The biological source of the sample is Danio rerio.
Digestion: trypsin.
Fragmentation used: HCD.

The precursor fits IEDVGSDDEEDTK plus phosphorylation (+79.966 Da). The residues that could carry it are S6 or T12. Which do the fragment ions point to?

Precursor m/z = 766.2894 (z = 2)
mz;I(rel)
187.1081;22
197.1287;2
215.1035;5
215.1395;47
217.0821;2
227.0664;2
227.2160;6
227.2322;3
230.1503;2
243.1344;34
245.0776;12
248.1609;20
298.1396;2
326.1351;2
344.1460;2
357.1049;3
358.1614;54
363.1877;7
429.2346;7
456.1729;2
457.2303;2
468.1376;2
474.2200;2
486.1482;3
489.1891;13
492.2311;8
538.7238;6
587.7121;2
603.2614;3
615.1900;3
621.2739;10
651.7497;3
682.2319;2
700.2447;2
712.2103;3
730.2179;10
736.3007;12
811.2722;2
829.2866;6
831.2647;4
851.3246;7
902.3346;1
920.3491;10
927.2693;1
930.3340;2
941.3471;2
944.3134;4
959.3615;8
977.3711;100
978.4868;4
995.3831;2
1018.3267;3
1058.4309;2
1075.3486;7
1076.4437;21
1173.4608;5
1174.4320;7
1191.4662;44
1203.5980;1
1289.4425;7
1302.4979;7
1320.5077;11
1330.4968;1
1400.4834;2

The modified residue is S6: IEDVGS[+79.9663]DDEEDTK. The signal assigned to y2 at 248.1609, y5 at 621.2739 and y6 at 736.3007 is compatible with S6 and not with T12.

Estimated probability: 99%
Ion assignments:
977.3711 y9-H3PO4
358.1614 b3
215.1395 a2
1191.4662 y11-H3PO4
243.1344 b2
187.1081 int. DV-CO
1076.4437 y10-H3PO4
248.1609 y2
489.1891 y9-H3PO4++
245.0776 int. ED
736.3007 y6
1320.5077 y12-H3PO4
621.2739 y5
920.3491 y8-H3PO4
492.2311 y4
429.2346 a4
363.1877 y3
1075.3486 y9
851.3246 y7
1289.4425 y11
538.7238 y10-H3PO4++
215.1035 int. DV
1018.3267 y8
603.2614 y5-H2O
227.0664 int. ED-H2O
587.7121 y10++
457.2303 b4
474.2200 y4-H2O
230.1503 y2-H2O
1400.4834 y12-H2O
217.0821 int. DT
326.1351 int. EDV-H2O
344.1460 int. EDV